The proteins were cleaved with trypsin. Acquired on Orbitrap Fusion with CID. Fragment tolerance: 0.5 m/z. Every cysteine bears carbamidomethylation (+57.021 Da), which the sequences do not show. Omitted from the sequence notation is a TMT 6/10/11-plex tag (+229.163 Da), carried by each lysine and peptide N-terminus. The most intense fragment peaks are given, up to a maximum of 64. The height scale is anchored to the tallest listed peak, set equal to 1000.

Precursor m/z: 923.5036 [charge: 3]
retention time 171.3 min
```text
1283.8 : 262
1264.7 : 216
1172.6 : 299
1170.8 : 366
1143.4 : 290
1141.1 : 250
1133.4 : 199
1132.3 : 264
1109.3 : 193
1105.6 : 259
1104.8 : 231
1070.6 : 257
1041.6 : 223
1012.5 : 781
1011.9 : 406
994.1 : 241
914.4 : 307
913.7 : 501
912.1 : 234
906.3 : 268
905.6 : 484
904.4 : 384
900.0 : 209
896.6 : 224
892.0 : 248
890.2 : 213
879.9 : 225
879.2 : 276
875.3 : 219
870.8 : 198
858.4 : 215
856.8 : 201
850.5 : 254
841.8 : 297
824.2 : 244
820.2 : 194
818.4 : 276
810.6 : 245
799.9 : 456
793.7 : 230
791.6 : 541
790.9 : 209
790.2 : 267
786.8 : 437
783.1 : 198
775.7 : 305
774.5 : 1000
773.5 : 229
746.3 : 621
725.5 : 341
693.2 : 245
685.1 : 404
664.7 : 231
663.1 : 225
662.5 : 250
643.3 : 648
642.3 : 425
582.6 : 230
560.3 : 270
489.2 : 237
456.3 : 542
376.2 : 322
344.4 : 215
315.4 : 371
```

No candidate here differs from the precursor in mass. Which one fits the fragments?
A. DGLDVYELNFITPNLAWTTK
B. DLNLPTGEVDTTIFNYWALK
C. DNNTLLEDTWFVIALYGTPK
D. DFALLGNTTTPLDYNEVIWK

Answer: B, DLNLPTGEVDTTIFNYWALK. Matching the b and y ions to the spectrum gives 3 for A, 11 for B, 3 for C and 2 for D.

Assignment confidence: 99%
What each peak is: [(376.2, "y(1)"), (489.2, "y(2)"), (560.3, "y(3)"), (642.3, "b(10)^2+"), (685.1, "b(4)"), (693.2, "b(11)^2+ or y(9)^2+"), (746.3, "y(4)"), (790.9, "b(13)-18^2+"), (799.9, "b(13)^2+"), (850.5, "y(12)^2+"), (994.1, "y(15)^2+"), (1012.5, "b(16)^2+"), (1104.8, "b(17)^2+"), (1170.8, "y(7)"), (1283.8, "y(8) or b(10)")]